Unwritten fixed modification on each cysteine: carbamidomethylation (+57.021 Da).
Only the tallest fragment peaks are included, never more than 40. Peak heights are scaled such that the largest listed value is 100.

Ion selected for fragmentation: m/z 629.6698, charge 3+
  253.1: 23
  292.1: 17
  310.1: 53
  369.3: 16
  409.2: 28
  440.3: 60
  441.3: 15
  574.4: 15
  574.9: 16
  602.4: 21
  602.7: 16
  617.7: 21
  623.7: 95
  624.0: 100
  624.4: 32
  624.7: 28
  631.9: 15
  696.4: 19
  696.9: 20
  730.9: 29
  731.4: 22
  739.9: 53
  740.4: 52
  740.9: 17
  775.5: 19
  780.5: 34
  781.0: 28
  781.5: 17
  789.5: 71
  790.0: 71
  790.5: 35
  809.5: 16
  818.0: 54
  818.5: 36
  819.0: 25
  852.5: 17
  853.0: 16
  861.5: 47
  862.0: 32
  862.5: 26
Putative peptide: RIVAPGKGILAADESVGSM(ox), confident
PTMs: oxidation on M19
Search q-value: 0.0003
Source protein: Fructose-bisphosphate aldolase C (ALDOC, P09972)
Location: 22-40
Species: Homo sapiens
Termini: one end was not made by the enzyme
Peak identities: 253.1 y2+ | 292.1 y3-H2O+ | 310.1 y3+ | 369.3 b3+ | 409.2 y4+ | 440.3 b4+ | 441.3 b4+ M+1 | 574.4 b12++ | 624.0 parent-H2O+++ | 631.9 b13++ | 696.4 b14++ | 730.9 b15-H2O++ | 739.9 b15++ | 780.5 b16-H2O++ | 789.5 b16++ | 818.0 b17++ | 852.5 b18-H2O++ | 861.5 b18++

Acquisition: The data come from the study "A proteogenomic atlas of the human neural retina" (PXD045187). Biological source: Homo sapiens. Proteogenomic atlas of the healthy human neural retina, combining long-read RNA sequencing, whole-genome sequencing and shotgun proteomics to find novel transcript and protein isoforms. Neural retina from three donors without visual impairment was digested with several proteases to maximise coverage and searched against a custom database of predicted novel open reading frames. Sample details: material: neural retina; clinical group: healthy (no visual impairment). Digestion was done with chymotrypsin. Instrument: timsTOF Pro 2. MS2 resolution: low (0.5 m/z tolerance).